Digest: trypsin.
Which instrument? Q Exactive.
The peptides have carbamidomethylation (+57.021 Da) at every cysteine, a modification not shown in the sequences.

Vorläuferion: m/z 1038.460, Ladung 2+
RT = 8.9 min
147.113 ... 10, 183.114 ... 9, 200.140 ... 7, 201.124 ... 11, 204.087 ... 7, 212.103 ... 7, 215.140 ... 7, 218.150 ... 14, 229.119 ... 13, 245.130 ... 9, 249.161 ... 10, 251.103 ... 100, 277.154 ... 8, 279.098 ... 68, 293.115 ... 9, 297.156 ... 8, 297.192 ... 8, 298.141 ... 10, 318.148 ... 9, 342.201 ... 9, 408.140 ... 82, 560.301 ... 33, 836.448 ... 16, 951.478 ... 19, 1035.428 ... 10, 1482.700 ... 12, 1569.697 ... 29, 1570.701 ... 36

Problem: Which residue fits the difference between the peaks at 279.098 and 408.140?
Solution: gap=129.042; residue=glutamate (E); residue mass=129.043

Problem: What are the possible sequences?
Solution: DYEVSCEELDYLNDIAK
Estimated confidence: 99%

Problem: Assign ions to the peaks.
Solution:
- 147.11: y1
- 218.15: y2
- 560.30: y5
- 836.45: y7
- 951.48: y8
- 1482.70: y12
- 1569.70: y13
- 279.10: b2
- 408.14: b3
- 200.14: y2-H2O
- 201.12: y2-NH3
- 251.10: a2
- 229.12: int(EV)
- 249.16: int(YL-CO)
- 277.15: int(YL)
- 293.12: int(YE)
- 1570.70: y13+i

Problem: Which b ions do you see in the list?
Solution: b2 and b3.

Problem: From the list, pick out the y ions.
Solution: y1, y2, y5, y7, y8, y12 and y13.

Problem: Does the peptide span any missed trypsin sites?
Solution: No, none.

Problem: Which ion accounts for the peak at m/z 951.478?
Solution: At m/z 951.478: y8, corresponding to the last 8 residues (DYLNDIAK), charge 1+.